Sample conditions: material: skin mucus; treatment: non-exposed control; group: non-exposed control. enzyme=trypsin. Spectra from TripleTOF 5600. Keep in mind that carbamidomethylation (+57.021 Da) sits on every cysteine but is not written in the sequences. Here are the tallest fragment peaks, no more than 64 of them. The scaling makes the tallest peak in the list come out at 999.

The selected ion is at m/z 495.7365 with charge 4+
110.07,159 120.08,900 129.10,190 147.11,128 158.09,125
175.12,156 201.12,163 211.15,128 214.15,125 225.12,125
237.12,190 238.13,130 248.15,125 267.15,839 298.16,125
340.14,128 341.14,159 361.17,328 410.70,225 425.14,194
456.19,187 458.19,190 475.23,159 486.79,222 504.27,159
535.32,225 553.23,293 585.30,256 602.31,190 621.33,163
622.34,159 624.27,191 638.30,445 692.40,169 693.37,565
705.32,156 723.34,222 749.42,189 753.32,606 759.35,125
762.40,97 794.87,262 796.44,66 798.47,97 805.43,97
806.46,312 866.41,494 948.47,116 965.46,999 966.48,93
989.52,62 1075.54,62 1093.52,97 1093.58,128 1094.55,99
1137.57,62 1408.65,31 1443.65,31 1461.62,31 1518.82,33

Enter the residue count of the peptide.
17 residues.

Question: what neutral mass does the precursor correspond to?
The neutral mass is 1978.917 Da, from (m/z − 1.00728) × 4.

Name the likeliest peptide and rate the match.
FFPAGDDHKVIDYNGER
Confidence: very high, 99%

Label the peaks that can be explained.
| m/z | ion |
|---|---|
| 965.46 | y8 |
| 120.08 | imm(F) |
| 267.15 | a2 |
| 753.32 | y6 |
| 866.41 | y7 |
| 638.30 | y5 |
| 794.87 | y14^2+ |
| 425.14 | int(GDDH) |
| 458.19 | y4-NH3 |
| 110.07 | imm(H) |
| 341.14 | int(PAGD) |
| 475.23 | y4 |
| 175.12 | y1 |
| 1093.58 | y9 |
| 158.09 | y1-NH3 |
| 759.35 | y13^2+ |
| 1075.54 | y9-H2O |
| 1443.65 | y12-NH3 |

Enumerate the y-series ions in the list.
y1, y4, y5, y6, y7, y8, y9, y13 and y14.

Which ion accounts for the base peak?
The ion at m/z 965.46 is y8, corresponding to the last 8 residues (VIDYNGER), charge 1+.